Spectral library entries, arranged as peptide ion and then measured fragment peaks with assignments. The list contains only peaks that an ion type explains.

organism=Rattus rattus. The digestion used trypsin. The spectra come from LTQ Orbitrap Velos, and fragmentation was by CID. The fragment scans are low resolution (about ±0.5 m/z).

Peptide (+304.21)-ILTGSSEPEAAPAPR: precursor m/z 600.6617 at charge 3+
[680.90,100.0] b11++
[440.35,72.3] y4+
[808.53,68.3] y8+
[404.83,64.0] y8++
[992.64,46.9] b7+
[645.31,42.0] b10++
[531.38,21.6] b2+
[511.25,20.1] y5+
[493.36,18.1] y5-H2O+
[418.46,15.8] b1+
[776.61,11.7] b5+
[809.48,8.6] y8+ isotope
Probability correct: 99%

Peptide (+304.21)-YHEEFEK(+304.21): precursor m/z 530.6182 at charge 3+
[432.49,100.0] b4++
[451.45,82.7] y1+
[468.39,59.6] b1+
[367.97,54.4] b3++
[727.52,48.1] y3+
[580.45,46.3] y2+
[605.42,39.6] b2+
[570.51,34.9] b6++
[303.38,29.9] b2++
[505.92,26.6] b5++
[856.57,21.5] y4+
[469.48,18.3] b1+ isotope
[452.44,16.1] y1+ isotope
[728.51,14.8] y3+ isotope
[606.48,12.1] b2+ isotope
[577.44,11.2] a2+
[581.45,10.4] y2+ isotope
[440.41,9.9] a1+
[857.59,8.8] y4+ isotope
[734.50,8.8] b3+
[863.52,8.1] b4+
Probability correct: 99%

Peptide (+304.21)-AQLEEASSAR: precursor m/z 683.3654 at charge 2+
[599.44,100.0] b3-H2O+
[366.38,54.0] y7-H2O++
[376.34,52.0] b1+
[862.43,51.6] y8+
[990.53,46.0] y9+
[491.28,44.0] y5+
[504.31,43.4] b2+
[875.54,39.5] b5+
[620.35,37.3] y6+
[749.39,37.3] y7+
[973.53,27.9] y9-NH3+
[746.50,25.4] b4+
[617.40,23.5] b3+
[972.54,22.8] y9-H2O+
[991.56,22.5] y9+ isotope
[946.57,20.4] b6+
[863.50,17.7] y8+ isotope
Probability correct: 99%

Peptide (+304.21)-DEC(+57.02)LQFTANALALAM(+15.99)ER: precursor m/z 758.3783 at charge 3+
[727.88,100.0] b10++
[819.49,41.3] y7+
[706.24,25.0] y6+
[522.27,21.2] y4+
[635.24,20.1] y5+
[784.37,19.0] b11++
[911.86,14.0] b14++
[451.31,13.3] y3+
[876.90,11.9] b13++
[707.24,7.6] y6+ isotope
[626.40,6.2] b8-H2O++
[636.24,4.8] y5+ isotope
[523.24,4.4] y4+ isotope
[810.93,3.7] b12-H2O++
[890.21,2.8] y8+
[709.22,2.6] b3+
[452.30,2.2] y3+ isotope
[1269.58,1.6] b8+
[891.29,1.4] y8+ isotope
Probability correct: 99%

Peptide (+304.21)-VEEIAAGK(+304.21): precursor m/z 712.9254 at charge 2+
[662.45,100.0] b3+
[1021.67,78.0] y7+
[650.50,73.3] y4+
[451.42,72.4] y1+
[404.43,70.4] b1+
[846.61,61.4] b5+
[775.53,58.8] b4+
[533.37,53.4] b2+
[508.36,53.0] y2+
[917.62,51.3] b6+
[579.45,50.6] y3+
[763.60,43.0] y5+
[892.67,33.9] y6+
[1022.63,32.6] y7+ isotope
[663.50,22.1] b3+ isotope
[847.58,20.9] b5+ isotope
[974.63,20.2] b7+
[776.54,17.7] b4+ isotope
[651.51,16.5] y4+ isotope
[918.69,15.8] b6+ isotope
[376.41,15.8] a1+
[634.45,15.4] a3+
[764.65,13.6] y5+ isotope
[1003.66,13.1] y7-H2O+
[747.52,12.4] a4+
[893.72,12.0] y6+ isotope
[580.48,10.9] y3+ isotope
[874.64,9.6] y6-H2O+
[405.41,9.4] b1+ isotope
[505.39,8.4] a2+
[534.44,8.0] b2+ isotope
Probability correct: 99%